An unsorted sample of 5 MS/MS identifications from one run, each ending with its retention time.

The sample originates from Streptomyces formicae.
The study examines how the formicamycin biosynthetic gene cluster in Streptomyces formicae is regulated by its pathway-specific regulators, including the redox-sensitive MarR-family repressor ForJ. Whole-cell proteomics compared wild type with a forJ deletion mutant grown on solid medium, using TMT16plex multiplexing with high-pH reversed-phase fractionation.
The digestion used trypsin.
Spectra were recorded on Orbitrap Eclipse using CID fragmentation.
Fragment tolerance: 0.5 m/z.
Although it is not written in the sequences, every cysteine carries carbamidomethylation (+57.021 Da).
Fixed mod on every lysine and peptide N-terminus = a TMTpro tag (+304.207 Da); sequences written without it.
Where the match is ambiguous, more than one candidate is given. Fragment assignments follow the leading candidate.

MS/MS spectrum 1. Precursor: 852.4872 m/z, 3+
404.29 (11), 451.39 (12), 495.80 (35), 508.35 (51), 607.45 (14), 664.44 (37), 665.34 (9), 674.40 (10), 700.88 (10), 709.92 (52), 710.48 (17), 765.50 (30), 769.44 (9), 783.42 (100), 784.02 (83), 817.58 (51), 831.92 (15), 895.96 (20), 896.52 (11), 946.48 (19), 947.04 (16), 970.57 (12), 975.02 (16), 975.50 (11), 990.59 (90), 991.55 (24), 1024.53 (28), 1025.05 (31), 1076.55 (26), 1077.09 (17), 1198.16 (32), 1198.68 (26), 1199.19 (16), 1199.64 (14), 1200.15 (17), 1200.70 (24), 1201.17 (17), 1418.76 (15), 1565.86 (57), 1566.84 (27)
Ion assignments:
ion	m/z
y1	451.39
y2	508.35
y3	607.45
y4	664.44
y5	765.50
y7	990.59
y7^2	495.80
y15^2	970.57
y17^2	1076.55
b1	404.29
b9^2	674.40
b10	1418.76
b10^2	709.92
b11	1565.86
b11^2	783.42
b12^2	831.92
b13^2	895.96
b14^2	946.48
b15^2	975.02
b16^2	1025.05
y12-18^2	769.44
b10-18^2	700.88
y4 iso1	665.34
y7 iso1	991.55
b11 iso1	1566.84
Sequence: VPDRVEFVTAFPQTGVGK
Confidence in the match: confident
Next best: n/a
Eluted at 81.1 min

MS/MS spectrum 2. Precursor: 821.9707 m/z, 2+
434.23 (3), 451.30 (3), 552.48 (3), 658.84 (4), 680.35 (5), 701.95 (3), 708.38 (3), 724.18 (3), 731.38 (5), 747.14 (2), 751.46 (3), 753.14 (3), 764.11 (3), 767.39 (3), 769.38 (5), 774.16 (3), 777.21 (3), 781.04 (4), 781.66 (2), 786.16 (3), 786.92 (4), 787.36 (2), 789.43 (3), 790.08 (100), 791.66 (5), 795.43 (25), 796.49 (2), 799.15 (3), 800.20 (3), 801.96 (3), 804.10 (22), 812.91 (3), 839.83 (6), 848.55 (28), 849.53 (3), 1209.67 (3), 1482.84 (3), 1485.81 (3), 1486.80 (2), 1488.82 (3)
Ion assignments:
ion	m/z
y1	451.30
y2	552.48
y3	680.35
y4	751.46
y5	848.55
y8	1209.67
b1	434.23
b4	795.43
a4	767.39
b4 iso1	796.49
y5 iso1	849.53
Sequence: EM(ox)TIPAQTK
Confidence in the match: confident
Next best: n/a
Eluted at 49.9 min

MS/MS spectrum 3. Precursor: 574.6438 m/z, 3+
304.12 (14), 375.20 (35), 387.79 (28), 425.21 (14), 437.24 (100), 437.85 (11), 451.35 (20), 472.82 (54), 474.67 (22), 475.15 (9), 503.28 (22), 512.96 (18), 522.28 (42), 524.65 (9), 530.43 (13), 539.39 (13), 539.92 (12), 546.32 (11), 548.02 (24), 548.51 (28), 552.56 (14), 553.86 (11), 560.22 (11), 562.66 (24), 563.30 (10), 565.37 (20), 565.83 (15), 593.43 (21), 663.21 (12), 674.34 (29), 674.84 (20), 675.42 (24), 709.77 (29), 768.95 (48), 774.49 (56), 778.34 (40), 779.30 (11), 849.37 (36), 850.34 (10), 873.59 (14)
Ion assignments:
ion	m/z
y2	304.12
y3	375.20
y5	503.28
y6	663.21
y7	778.34
y8	849.37
y8^2	425.21
y9^2	474.67
b6	873.59
b7^2	472.82
b8^2	530.43
b11^2	674.34
b5 or b13^2	774.49
y7 iso1	779.30
y8 iso1	850.34
Sequence: TIVGVVADCGAAER
Confidence in the match: confident
Next best: n/a
Eluted at 67.7 min

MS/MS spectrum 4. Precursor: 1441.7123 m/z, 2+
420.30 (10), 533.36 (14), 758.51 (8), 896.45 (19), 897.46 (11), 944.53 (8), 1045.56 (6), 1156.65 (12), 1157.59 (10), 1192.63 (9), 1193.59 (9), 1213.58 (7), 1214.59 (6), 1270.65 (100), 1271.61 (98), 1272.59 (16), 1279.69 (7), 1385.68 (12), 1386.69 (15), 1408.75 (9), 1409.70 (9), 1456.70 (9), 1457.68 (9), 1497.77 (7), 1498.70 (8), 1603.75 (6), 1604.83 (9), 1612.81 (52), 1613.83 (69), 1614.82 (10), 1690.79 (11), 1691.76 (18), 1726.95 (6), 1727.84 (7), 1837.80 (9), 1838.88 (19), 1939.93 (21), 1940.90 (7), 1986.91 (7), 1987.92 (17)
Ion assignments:
ion	m/z
y7	896.45
y9	1156.65
y10	1213.58
y11	1270.65
y12	1385.68
y13	1456.70
y14	1603.75
y15	1690.79
y16	1837.80
b1	420.30
b2	533.36
b4	758.51
b5	944.53
b6	1045.56
b7	1192.63
b8	1279.69
b10	1497.77
b11	1612.81
b13	1726.95
b15	1986.91
b9-18	1408.75
b9-17	1409.70
y7 iso1	897.46
y9 iso1	1157.59
y10 iso1	1214.59
y11 iso1	1271.61
y13 iso1	1457.68
b13 iso1	1727.84
Sequence: DLPQWTFSFADGGPYPYAYQVR
Confidence in the match: confident
Next best: n/a
Eluted at 99.5 min

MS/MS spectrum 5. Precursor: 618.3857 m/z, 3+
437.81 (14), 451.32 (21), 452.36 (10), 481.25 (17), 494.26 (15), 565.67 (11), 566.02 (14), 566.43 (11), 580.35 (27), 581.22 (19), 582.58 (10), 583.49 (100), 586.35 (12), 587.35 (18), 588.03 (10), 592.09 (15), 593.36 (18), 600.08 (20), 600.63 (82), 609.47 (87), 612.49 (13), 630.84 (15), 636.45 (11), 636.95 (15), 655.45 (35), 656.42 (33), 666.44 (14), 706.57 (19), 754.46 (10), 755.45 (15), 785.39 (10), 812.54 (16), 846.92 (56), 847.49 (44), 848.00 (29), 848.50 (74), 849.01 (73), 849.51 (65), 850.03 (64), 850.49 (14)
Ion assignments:
ion	m/z
y1	451.32
y3	593.36
y8^2	706.57
b2^2	437.81
b6^2	630.84
b7^2	666.44
prec-18^3	612.49
Sequence: HKLGSEAAK
Confidence in the match: confident
Next best: n/a
Eluted at 43.5 min